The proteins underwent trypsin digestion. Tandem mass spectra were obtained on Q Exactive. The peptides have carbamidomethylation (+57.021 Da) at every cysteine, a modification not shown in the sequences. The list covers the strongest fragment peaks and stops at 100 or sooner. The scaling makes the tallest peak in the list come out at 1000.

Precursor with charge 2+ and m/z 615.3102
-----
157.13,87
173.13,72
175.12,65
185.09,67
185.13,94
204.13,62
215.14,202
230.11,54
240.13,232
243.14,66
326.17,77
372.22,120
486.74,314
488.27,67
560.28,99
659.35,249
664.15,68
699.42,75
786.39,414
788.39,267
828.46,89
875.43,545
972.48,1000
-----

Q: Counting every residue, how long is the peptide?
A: Residues: 11.

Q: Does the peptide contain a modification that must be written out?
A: No reportable modification.

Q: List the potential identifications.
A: ASVPSEVEQQR - secure, 99%

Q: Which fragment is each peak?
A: y1 (175.12); y4 (560.28); y5 (659.35); y6 (788.39); y7 (875.43); y8 (972.48); y8++ (486.74); b3-H2O (240.13); int(PS) (185.09)

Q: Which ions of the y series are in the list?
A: y1, y4, y5, y6, y7 and y8.